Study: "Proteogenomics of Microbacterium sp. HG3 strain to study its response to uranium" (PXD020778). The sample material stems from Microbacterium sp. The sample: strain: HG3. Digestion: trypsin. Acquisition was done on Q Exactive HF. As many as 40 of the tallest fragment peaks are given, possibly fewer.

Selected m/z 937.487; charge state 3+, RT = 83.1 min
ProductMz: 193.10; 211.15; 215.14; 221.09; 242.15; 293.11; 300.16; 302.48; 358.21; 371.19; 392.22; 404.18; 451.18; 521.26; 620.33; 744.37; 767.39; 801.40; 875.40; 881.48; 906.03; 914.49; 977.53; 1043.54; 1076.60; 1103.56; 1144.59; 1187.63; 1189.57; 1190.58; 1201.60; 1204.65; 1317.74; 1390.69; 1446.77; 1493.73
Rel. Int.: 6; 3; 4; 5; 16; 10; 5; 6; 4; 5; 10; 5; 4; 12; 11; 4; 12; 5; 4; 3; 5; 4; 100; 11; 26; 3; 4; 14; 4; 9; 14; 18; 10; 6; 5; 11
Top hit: SSAGTKPATLETGYEIQVPLFVESGTK [0.99]
PTMs: none | Chemical formula: C125H200N30O43 | Monoisotopic mass: 2809.4386 Da | Precursor neutral mass: 2809.439 Da | Residues the ladder does not order: S1-T5, K6-T9, P19-L20, S24-K27
Ions assigned: [(193.10, "int GY-CO"), (211.15, "int PL"), (215.14, "int TL"), (221.09, "int GY"), (242.15, "int IQ"), (293.11, "int YE"), (358.21, "int PLF"), (371.19, "int EIQ"), (392.22, "y4"), (404.18, "b5"), (451.18, "int ETGY"), (521.26, "y5"), (620.33, "y6"), (767.39, "y7"), (801.40, "b9"), (914.49, "b10"), (977.53, "y9"), (1043.54, "b11"), (1076.60, "y10"), (1144.59, "b12"), (1187.63, "y11-NH3"), (1201.60, "b13"), (1204.65, "y11"), (1317.74, "y12"), (1446.77, "y13"), (1493.73, "b15")]